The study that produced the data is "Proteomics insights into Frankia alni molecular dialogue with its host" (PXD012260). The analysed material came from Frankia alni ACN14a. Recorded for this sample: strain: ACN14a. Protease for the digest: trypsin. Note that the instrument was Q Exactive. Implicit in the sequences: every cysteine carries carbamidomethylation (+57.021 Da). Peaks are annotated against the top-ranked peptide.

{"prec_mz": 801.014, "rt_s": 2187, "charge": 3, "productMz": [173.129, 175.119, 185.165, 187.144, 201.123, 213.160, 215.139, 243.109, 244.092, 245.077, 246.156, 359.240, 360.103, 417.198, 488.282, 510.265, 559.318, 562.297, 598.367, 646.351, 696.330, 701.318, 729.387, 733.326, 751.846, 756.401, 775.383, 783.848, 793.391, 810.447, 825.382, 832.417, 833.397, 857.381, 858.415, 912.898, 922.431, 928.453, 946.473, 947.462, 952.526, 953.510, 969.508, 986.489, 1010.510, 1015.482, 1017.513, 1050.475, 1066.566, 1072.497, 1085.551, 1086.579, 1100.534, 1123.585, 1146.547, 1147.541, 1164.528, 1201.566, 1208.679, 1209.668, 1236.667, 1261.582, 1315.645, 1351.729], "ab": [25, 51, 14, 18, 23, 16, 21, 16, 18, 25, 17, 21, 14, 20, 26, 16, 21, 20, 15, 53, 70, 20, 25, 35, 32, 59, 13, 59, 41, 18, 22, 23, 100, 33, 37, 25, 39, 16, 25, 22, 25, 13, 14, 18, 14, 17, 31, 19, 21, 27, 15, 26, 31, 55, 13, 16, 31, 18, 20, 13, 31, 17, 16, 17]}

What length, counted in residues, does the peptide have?
The peptide has 21 residues.

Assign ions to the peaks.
{"a2": 173.129, "y1": 175.119, "b2": 201.123, "int DED": 360.103, "y7++": 417.198, "y4": 510.265, "y6": 696.330, "y13-CH4SO++": 701.318, "y13++": 733.326, "y14-CH4SO++": 751.846, "y14++": 783.848, "y15-CH4SO++": 825.382, "y7": 833.397, "y15++": 857.381, "y16-NH3++": 912.898, "y8-H2O": 928.453, "y8": 946.473, "y9": 1017.513, "y10": 1146.547, "y10 iso1": 1147.541, "y11": 1261.582}

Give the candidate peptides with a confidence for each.
LSDEDQFTGM[+15.9949]DEALHGETAYR (confident, 99%)

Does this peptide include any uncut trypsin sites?
Zero.

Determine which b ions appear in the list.
b2.